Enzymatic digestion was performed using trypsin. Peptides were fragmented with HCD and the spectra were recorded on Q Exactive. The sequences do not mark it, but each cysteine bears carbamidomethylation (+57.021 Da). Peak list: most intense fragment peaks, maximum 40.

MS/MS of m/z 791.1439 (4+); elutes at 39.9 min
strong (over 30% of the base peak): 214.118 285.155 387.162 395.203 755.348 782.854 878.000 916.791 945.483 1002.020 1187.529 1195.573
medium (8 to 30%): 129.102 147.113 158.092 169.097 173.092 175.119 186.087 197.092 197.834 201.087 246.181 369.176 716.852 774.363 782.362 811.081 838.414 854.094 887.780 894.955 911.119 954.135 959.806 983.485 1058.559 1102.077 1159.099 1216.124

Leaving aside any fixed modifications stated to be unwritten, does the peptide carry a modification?
No modification to report.

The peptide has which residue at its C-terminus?
Lysine, i.e. K.

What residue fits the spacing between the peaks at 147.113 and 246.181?
Delta = 99.068; match: valine (V) (residue mass 99.068).

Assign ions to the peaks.
y1-H2O at 129.10, y1 at 147.11, int. NA-CO at 158.09, int. AE-CO at 173.09, int. NA at 186.09, b2-NH3 at 197.09, int. AE at 201.09, b2 at 214.12, y2 at 246.18, b3 at 285.16, y12 2+ at 716.85, y13 2+ at 774.36, y21 3+ at 811.08, y14 2+ at 838.41, y22 3+ at 854.09, y23 3+ at 887.78, y15 2+ at 894.96, y24 3+ at 916.79, y16 2+ at 945.48, y25 3+ at 959.81, y26 3+ at 983.49, y17 2+ at 1002.02, y18 2+ at 1058.56, y19 2+ at 1102.08, y20 2+ at 1159.10, y21 2+ at 1216.12

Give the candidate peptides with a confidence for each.
VNAESTENNSLLTIKDACREDVGHYVVK (prob. 99%)
Further peaks fit a co-eluting peptide: RDDGSWEVIEGYR/2 at m/z 791.37, with y1 at 175.12, b3 at 387.16, y3 at 395.20, b10 at 1187.53, y10 at 1195.57